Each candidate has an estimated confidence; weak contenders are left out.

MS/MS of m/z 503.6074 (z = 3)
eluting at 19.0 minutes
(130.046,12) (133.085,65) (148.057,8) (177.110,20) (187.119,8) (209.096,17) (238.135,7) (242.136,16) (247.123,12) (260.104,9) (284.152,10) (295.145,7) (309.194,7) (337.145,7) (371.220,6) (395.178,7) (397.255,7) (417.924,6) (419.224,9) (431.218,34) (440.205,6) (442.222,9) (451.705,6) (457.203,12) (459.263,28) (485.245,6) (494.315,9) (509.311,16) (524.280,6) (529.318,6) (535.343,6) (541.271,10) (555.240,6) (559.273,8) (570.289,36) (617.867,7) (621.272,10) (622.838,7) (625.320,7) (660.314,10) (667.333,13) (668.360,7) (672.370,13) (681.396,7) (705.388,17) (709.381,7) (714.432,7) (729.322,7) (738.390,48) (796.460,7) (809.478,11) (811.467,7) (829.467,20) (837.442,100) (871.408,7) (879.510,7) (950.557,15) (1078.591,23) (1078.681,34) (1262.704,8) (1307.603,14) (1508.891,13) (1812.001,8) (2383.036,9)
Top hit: LPGSSQPAVLQPSVE 99%
Modified residues: none; Chemical formula: C66H109N17O23; Precursor mass error: +8.0 ppm; Share of listed intensity explained: 42%; Backbone bonds with an ion: 9 of 14; Protein match: Secretory carrier-associated membrane protein 2 (SCAMP2, O15127); Residues: 54-68; Organism: Homo sapiens; Observed mass: 1507.800 Da
Peak identities:
(130.046,12)(y1-H2O) (133.085,65)(n/a) (148.057,8)(y1) (177.110,20)(n/a) (187.119,8)(n/a) (209.096,17)(n/a) (238.135,7)(n/a) (242.136,16)(n/a) (247.123,12)(y2) (260.104,9)(n/a) (284.152,10)(n/a) (295.145,7)(n/a) (309.194,7)(n/a) (337.145,7)(n/a) (371.220,6)(n/a) (395.178,7)(n/a) (397.255,7)(n/a) (417.924,6)(n/a) (419.224,9)(n/a) (431.218,34)(y4) (440.205,6)(n/a) (442.222,9)(b5) (451.705,6)(n/a) (457.203,12)(internal PGSSQ) (459.263,28)(n/a) (485.245,6)(n/a) (494.315,9)(n/a) (509.311,16)(internal PAVLQ) (524.280,6)(n/a) (529.318,6)(n/a) (535.343,6)(n/a) (541.271,10)(y5-H2O) (555.240,6)(n/a) (559.273,8)(y5) (570.289,36)(b6) (617.867,7)(n/a) (621.272,10)(n/a) (622.838,7)(n/a) (625.320,7)(n/a) (660.314,10)(n/a) (667.333,13)(b7) (668.360,7)(n/a) (672.370,13)(y6) (681.396,7)(n/a) (705.388,17)(n/a) (709.381,7)(n/a) (714.432,7)(n/a) (729.322,7)(n/a) (738.390,48)(b8) (796.460,7)(n/a) (809.478,11)(n/a) (811.467,7)(n/a) (829.467,20)(n/a) (837.442,100)(b9) (871.408,7)(n/a) (879.510,7)(n/a) (950.557,15)(b10) (1078.591,23)(b11) (1078.681,34)(n/a) (1262.704,8)(b13) (1307.603,14)(n/a) (1508.891,13)(n/a) (1812.001,8)(n/a) (2383.036,9)(n/a)

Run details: Sampled organism(s): Homo sapiens. Experimental condition: run type: fraction series; strain: IHW09013; material: HLA-homozygous B lymphoblastoid cells; medium: RPMI with 15% fetal bovine serum and sodium pyruvate; extract: HLA-DQ-bound peptides (SPVL3 antibody affinity eluate); fraction: RP-HPLC fraction 20. The experiment did not involve protease digestion of the sample. Run on TripleTOF 5600.